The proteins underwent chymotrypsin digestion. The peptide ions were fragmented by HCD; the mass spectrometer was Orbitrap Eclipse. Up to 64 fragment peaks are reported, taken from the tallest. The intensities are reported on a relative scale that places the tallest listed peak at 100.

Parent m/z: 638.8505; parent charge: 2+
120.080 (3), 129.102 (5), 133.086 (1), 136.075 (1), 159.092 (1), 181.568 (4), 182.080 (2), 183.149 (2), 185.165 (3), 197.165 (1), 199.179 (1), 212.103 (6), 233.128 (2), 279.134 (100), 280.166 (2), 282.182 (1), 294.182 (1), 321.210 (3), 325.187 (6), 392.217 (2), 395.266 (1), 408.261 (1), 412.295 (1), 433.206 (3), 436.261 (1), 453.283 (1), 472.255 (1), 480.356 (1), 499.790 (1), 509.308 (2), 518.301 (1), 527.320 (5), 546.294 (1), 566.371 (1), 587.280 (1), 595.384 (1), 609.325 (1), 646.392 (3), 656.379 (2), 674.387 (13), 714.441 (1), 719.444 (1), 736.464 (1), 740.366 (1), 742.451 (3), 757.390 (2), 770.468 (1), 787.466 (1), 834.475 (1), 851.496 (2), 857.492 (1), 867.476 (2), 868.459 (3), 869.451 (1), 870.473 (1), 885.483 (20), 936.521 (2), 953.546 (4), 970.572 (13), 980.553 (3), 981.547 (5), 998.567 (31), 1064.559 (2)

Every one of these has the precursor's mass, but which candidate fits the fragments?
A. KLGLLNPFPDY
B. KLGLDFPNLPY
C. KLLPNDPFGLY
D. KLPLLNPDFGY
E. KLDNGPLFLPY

B fits best. Number of matched b and y ions: 3 for A, 9 for B, 2 for C, 1 for D and 6 for E.

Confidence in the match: near certain, 99%
Peak labels:
120.080 imm. F
136.075 imm. Y
182.080 y1
212.103 int. PN
279.134 y2
282.182 b3-NH3
325.187 int. PNL
392.217 y3
395.266 b4-NH3
412.295 b4
433.206 int. GLDF
472.255 int. FPNL
499.790 b9²⁺
509.308 b5-H2O
527.320 b5
646.392 a6
656.379 b6-H2O
674.387 b6
857.492 a8
867.476 b8-H2O
868.459 b8-NH3
885.483 b8
970.572 a9
980.553 b9-H2O
981.547 b9-NH3
998.567 b9